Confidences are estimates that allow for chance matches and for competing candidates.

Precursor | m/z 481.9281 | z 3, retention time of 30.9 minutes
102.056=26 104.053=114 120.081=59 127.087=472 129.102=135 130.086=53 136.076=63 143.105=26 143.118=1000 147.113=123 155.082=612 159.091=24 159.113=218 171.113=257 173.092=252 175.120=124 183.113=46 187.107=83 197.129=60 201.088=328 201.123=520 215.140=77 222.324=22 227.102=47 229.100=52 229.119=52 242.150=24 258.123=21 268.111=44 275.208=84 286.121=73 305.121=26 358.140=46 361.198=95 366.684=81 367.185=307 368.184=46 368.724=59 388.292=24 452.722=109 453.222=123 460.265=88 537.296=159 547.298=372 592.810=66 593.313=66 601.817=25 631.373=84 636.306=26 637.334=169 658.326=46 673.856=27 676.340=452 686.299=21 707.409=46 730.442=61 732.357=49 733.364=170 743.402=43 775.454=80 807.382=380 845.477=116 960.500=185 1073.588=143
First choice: GIAELDDVNEIKK [99%]
Modified residues: none
Formula: C62H106N16O23
Precursor mass error: +0.6 ppm
Matched intensity: 32%
Protein: Alpha-1,4 glucan phosphorylase (PSYICH_LOCUS817, A0A9P0CIF6)
Organism: Psylliodes chrysocephalus
Measured neutral mass: 1442.762 Da
Residues whose order the peaks leave open: G1-I2, N9-E10
Marked peaks: 147.113 = y1, 275.208 = y2, 388.292 = y3, 631.373 = y5, 730.442 = y6, 845.477 = y7, 960.500 = y8, 1073.588 = y9, 537.296 = y9^2+, 601.817 = y10^2+, 637.334 = y11^2+, 171.113 = b2, 242.150 = b3, 129.102 = y1-H2O, 130.086 = y1-NH3, 592.810 = y10-H2O^2+, 143.118 = a2, 102.056 = E immonium, 593.313 = y10-H2O^2+ M+1
Probably mixed in: GPMESVWR (2+, m/z 481.23): 155.082 = b2, 175.120 = y1, 286.121 = b3, 361.198 = y2, 460.265 = y3, 547.298 = y4, 676.340 = y5, 807.382 = y6

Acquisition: The specimen is from Psylliodes chrysocephalus. Experimental condition: material: whole body, adult females (pool of 4). The proteins were cleaved with trypsin. Data were collected with HCD fragmentation on Q Exactive.